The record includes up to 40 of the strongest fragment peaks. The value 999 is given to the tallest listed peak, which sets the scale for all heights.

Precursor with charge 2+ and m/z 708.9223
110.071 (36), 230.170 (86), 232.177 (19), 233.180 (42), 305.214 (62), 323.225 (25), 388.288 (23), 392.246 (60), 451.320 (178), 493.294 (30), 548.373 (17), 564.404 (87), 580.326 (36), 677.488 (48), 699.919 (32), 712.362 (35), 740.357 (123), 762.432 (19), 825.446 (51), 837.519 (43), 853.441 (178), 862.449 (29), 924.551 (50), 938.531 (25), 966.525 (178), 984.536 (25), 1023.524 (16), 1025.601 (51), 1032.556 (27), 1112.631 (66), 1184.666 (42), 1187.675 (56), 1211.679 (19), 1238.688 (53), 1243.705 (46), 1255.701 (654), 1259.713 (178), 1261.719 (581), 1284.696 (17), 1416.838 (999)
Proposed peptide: [+304.2071]-STSC[+57.0215]LLK[+304.2071] (confidence 99%)
Modifications: a TMTpro tag on the N-terminus, carbamidomethylation on C4 and a TMTpro tag on K7; Elemental formula: C49[13C]14H111N11[15N]4O18S; Monoisotopic mass: 1415.8303 Da; Intensity explained: 52%; Bonds covered: 6 of 6; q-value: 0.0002; Source protein: Testis expressed 2 (Tex2, G3V9L1); Neutral mass: 1415.830 Da; Stretches of unproven order: none
Assigned peaks: 451.320 -> y1, 564.404 -> y2, 677.488 -> y3, 837.519 -> y4, 924.551 -> y5, 1025.601 -> y6, 392.246 -> b1, 493.294 -> b2, 580.326 -> b3, 740.357 -> b4, 853.441 -> b5, 966.525 -> b6, 712.362 -> a4, 825.446 -> a5, 938.531 -> a6, 699.919 -> prec-H2O^2+, 1416.838 -> prec, 305.214 -> intact tag

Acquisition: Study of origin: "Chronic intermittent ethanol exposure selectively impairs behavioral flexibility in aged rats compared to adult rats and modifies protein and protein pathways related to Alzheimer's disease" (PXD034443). Taxon: Rattus norvegicus. The sample: material: hippocampus; time: young adult (8 weeks old at start); tmt mix: ethanol gavage and water gavage rats; fraction: 12. Protease used: trypsin. Note that the instrument was Q Exactive HF.